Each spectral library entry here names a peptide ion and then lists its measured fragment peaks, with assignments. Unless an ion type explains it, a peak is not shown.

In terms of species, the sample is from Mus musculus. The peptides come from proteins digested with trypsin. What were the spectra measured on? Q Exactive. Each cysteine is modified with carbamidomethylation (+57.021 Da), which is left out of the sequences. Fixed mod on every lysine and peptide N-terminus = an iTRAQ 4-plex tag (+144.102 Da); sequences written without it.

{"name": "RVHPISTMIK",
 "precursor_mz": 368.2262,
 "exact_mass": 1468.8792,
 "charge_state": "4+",
 "peaks": [[104.053, 13, "M immonium"], [110.071, 16, "H immonium"], [145.108, 9, "intact tag"], [183.149, 28, "internal-PI-CO"], [211.144, 4, "internal-PI"], [269.173, 24, "b3^2"], [280.165, 7, "internal-PIS-H2O"], [291.215, 100, "y1"], [298.176, 3, "internal-PIS"], [317.699, 29, "b4^2"], [374.241, 12, "b5^2"], [400.278, 4, "b2"], [404.299, 40, "y2"], [408.752, 20, "b6-H2O^2"], [417.757, 4, "b6^2"], [459.272, 4, "b7-H2O^2"], [509.343, 21, "a3"], [520.313, 5, "b3-NH3"], [535.338, 5, "y3"], [537.338, 82, "b3"]]}
Conf.: confident, 99%

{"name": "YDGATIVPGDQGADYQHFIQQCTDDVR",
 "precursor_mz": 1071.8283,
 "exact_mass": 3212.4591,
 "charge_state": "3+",
 "peaks": [[110.071, 18, "H immonium"], [136.076, 8, "Y immonium"], [175.119, 24, "y1"], [244.093, 7, "internal-DQ"], [257.139, 7, "internal-HF-CO"], [257.161, 6, "y2-NH3"], [270.109, 20, "internal-PGD"], [274.187, 100, "y2"], [285.135, 11, "internal-HF"], [308.172, 10, "b1"], [389.214, 17, "y3"], [398.167, 11, "internal-PGDQ"], [423.200, 21, "b2"], [480.222, 16, "b3"], [523.264, 15, "a4"], [526.226, 7, "internal-PGDQGA"], [551.259, 51, "b4"], [624.309, 6, "a5"], [634.296, 78, "b5-H2O"], [652.307, 49, "b5"], [737.396, 10, "a6"], [747.381, 31, "b6-H2O"], [765.320, 7, "y6"], [765.392, 21, "b6"], [864.459, 15, "b7"], [893.379, 9, "y7"], [1004.413, 9, "y8-NH3"], [1021.438, 16, "y8"], [1134.520, 20, "y9"], [1281.589, 18, "y10"], [1418.646, 9, "y11"]]}
Conf.: confident, 99%

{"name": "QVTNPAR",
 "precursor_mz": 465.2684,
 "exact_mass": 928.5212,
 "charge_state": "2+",
 "peaks": [[145.108, 70, "intact tag"], [158.092, 23, "y1-NH3"], [175.119, 100, "y1"], [245.172, 14, "a1"], [273.168, 34, "b1"], [326.182, 34, "y3-NH3"], [343.209, 14, "y3"], [456.752, 15, "precursor-NH3^2"], [558.300, 30, "y5"], [587.328, 42, "b4"], [657.368, 45, "y6"]]}
Conf.: fairly confident, 95%